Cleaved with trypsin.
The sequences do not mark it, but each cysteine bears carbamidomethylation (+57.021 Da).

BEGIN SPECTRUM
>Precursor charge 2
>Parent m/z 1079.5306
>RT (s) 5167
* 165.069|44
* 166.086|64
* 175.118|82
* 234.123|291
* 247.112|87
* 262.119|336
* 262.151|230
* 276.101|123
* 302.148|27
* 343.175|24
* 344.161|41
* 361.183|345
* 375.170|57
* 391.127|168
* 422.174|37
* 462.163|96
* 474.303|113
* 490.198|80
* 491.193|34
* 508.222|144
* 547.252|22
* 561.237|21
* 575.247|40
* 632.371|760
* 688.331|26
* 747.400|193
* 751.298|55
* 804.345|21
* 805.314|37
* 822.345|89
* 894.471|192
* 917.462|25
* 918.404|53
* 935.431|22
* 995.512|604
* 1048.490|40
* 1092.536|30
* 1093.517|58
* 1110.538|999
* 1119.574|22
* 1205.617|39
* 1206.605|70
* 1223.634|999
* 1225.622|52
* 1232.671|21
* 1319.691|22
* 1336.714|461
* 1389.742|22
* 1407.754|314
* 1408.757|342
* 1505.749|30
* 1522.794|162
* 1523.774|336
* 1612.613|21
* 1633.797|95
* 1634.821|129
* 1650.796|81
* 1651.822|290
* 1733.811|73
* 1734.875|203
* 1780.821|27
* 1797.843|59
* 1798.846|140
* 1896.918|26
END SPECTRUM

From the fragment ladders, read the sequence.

Precursor record: m/z 1079.5306 | charge 2+ | neutral mass 2157.047 Da.

y ladder, starting at 19.018 for water plus a proton, read from the C-terminus:
y1 175.118: +156.100 = R
y2 262.151: +87.033 = S
y4 474.303: +212.152 = a gap (could be L/I + V, in either order)
y6 632.371: +158.068 = a gap (could be A + S, or G + T, in either order)
y7 747.400: +115.029 = D
y8 894.471: +147.071 = F
y9 995.512: +101.041 = T
y10 1110.538: +115.026 = D
y11 1223.634: +113.096 = L/I
y12 1336.714: +113.080 = L/I
y13 1407.754: +71.040 = A
y14 1522.794: +115.040 = D
Difference between MH+ and the last y ion: 635.26 = a gap (residues unknown)

b fragments, read from the N-terminus, starting with one proton (1.007):
b2 262.119: +261.112 = a gap (could be F + N, in either order)
b3 361.183: +99.064 = V
b4 508.222: +147.039 = M(+15.99)
b6 751.298: +243.076 = a gap (could be D + Q, or E + N, in either order)
b7 822.345: +71.047 = A
b8 935.431: +113.086 = L/I
b? 1797.843: +862.412 = a gap (residues unknown)
b? 1896.918: +99.075 = V
From the last b ion up to MH+ less water: 243.13 = a gap (could be D + K, or R + S, in either order)

The complement of y 1522.794 lies 128.05 from b 508.222: Q
The complement of y 474.303 lies 113.08 from b 1797.843: L/I

What the steps support is {261.112}VM(+15.99)QDALLDTFD{158.068}LVSR; they leave the rest open. L is written for L/I.

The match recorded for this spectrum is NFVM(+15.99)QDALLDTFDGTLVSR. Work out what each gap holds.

261.112 Da is NF, whose residues add up to 261.111.
158.068 Da is GT, whose residues add up to 158.069.
Total: 2157.041 Da calculated, 2157.047 Da from the precursor.

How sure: 0.99
Marked peaks: 175.118 y1, 234.123 a2, 247.112 internal VM(+15.99), 262.119 b2, 262.151 y2, 276.101 internal M(+15.99)Q, 343.175 b3-H2O, 344.161 b3-NH3, 361.183 b3, 375.170 internal VM(+15.99)Q, 391.127 internal M(+15.99)QD, 462.163 internal M(+15.99)QDA, 474.303 y4, 490.198 internal VM(+15.99)QD, 491.193 b4-NH3, 508.222 b4, 547.252 y10-NH3²⁺, 632.371 y6, 747.400 y7, 751.298 b6, 804.345 b7-H2O, 805.314 b7-NH3, 822.345 b7, 894.471 y8, 918.404 b8-NH3, 935.431 b8, 995.512 y9, 1092.536 y10-H2O, 1093.517 y10-NH3, 1110.538 y10, 1205.617 y11-H2O, 1206.605 y11-NH3, 1223.634 y11, 1319.691 y12-NH3, 1336.714 y12, 1389.742 y13-H2O, 1407.754 y13, 1408.757 y13 13C, 1505.749 y14-NH3, 1522.794 y14, 1633.797 y15-NH3, 1780.821 b16-NH3, 1797.843 b16, 1896.918 b17